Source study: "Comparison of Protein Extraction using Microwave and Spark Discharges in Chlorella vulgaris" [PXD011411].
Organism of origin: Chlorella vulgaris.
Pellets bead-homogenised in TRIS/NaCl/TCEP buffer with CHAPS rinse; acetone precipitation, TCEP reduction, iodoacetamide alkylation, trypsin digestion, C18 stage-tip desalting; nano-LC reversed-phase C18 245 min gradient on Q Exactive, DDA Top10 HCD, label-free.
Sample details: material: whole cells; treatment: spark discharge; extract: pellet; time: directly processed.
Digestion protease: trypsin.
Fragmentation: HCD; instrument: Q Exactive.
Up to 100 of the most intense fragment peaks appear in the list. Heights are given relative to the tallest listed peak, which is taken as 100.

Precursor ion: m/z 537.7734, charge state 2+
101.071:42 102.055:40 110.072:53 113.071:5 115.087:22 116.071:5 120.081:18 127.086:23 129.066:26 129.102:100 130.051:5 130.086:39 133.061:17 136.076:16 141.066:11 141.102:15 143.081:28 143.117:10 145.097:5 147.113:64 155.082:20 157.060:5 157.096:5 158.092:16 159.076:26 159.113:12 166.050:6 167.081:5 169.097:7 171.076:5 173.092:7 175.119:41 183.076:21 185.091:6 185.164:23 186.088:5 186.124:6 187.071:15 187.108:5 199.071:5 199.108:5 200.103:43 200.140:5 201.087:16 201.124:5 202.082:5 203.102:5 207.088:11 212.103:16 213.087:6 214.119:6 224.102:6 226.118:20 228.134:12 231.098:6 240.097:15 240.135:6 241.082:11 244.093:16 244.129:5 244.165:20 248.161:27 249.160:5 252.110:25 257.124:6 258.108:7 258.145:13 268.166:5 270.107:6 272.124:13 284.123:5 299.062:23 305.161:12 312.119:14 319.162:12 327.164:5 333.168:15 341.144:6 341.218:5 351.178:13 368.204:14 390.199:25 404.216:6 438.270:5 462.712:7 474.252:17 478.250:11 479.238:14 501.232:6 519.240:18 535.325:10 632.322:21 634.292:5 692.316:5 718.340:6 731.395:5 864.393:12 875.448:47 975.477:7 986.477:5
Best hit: AQGSVIEAGDK (prob. 99%)
Formula: C44H75N13O18; Calculated mass: 1073.5353 Da; Precursor mass error: -2.8 ppm; Cleavages seen: 8 of 10; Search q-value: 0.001; Protein match: Limiting CO2-inducible protein B/C beta carbonyic anhydrase domain-containing protein (D9Q98_008914, A0A9D4TGW2); Organism: Chlorella vulgaris; Observed mass: 1073.532 Da; Cleavage: one end was not made by the enzyme
What each peak is: y1 (147.113), y3 (319.162), y4 (390.199), y5 (519.240), y6 (632.322), y7 (731.395), y9 (875.448), b2 (200.103), b3 (257.124), y1-H2O (129.102), y1-NH3 (130.086), y2-H2O (244.129), y5-H2O (501.232), y10-NH3 (986.477), b2-NH3 (183.076), b3-NH3 (240.097), internal-AGD (244.093), internal-EAG (258.108), imm. Q (101.071), imm. E (102.055)